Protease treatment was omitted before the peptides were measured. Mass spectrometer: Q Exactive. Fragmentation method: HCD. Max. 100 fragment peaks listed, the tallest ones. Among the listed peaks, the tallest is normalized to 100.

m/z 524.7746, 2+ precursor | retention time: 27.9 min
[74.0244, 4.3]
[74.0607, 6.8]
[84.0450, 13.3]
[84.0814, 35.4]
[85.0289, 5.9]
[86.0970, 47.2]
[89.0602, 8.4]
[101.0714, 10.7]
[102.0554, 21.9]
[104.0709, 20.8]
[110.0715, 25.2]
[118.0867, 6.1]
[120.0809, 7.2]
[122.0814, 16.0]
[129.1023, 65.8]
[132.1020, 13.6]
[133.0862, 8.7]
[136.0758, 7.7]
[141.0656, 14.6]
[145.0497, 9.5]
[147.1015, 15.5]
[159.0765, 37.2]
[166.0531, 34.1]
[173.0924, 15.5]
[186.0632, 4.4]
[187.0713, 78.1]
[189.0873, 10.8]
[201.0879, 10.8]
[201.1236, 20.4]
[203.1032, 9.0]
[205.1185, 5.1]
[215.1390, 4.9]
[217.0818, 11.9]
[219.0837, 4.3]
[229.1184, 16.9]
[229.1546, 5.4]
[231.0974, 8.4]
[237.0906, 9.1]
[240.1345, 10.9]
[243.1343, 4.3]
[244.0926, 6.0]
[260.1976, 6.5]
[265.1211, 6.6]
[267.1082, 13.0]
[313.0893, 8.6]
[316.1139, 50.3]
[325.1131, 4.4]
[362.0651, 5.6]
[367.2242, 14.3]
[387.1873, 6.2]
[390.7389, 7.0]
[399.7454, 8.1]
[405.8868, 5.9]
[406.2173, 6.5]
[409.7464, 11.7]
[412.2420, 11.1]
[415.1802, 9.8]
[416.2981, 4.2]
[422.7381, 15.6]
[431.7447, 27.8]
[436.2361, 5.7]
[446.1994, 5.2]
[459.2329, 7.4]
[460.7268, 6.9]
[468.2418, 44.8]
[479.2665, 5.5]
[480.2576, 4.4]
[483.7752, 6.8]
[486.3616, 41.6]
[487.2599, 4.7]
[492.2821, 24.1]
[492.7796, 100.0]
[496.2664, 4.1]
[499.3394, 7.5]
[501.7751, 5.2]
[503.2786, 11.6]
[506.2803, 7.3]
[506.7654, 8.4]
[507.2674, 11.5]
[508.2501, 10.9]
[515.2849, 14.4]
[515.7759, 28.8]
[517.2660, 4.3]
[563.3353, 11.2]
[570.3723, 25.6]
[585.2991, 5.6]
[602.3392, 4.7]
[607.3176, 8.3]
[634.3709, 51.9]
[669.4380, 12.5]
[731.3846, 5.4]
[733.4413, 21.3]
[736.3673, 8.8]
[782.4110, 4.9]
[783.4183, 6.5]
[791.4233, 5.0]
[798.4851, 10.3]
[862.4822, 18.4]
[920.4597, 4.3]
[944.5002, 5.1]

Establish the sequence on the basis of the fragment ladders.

The precursor's neutral mass is 1047.535 Da, given m/z 524.7746 and charge 2+.

Reading the y ions from the C-terminus, with water plus a proton (19.018) as the start:
y1 132.1020: +113.0842 = L/I
y2 260.1976: +128.0956 = K
y3 416.2981: +156.1005 = R
y4 563.3353: +147.0372 = M(+15.99)
y5 634.3709: +71.0356 = A
y6 733.4413: +99.0704 = V
y7 862.4822: +129.0409 = E
What is left from the last y ion to MH+: 186.06 = possibly W, or A + D, or E + G

b series, N-terminal end first, starting from the mass of a proton (1.007):
b 187.0713: +186.0640 = possibly W, or A + D, or E + G
b 316.1139: +129.0426 = E
b 415.1802: +99.0663 = V

Partial sequence: <186.0640>EVAM(ox)RKL. Leu and Ile weigh the same, so both are written L.

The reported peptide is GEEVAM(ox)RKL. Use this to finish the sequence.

- GE: calculated 186.064, observed 186.0640
Calculated mass 1047.538 Da; observed 1047.535 Da.

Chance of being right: 99%
Identified fragments: 492.7796 is parent-CH4SO²⁺; 187.0713 is b2; 634.3709 is y5; 316.1139 is b3; 86.0970 is Imm-L/I; 159.0765 is a2; 84.0814 is Imm-K-NH3; 515.7759 is parent-H2O²⁺; 431.7447 is y7²⁺; 570.3723 is y5-CH4SO; 102.0554 is Imm-E; 733.4413 is y6; 862.4822 is y7; 422.7381 is y7-H2O²⁺; 367.2242 is y6²⁺; 132.1020 is y1; 84.0450 is Imm-E-H2O; 669.4380 is y6-CH4SO; 503.2786 is internal-AM(ox)RK; 563.3353 is y4; 798.4851 is y7-CH4SO; 415.1802 is b4; 399.7454 is y7-CH4SO²⁺; 499.3394 is y4-CH4SO; 459.2329 is b8²⁺; 260.1976 is y2; 387.1873 is a4; 487.2599 is y8-H2O²⁺; 416.2981 is y3; 496.2664 is y8²⁺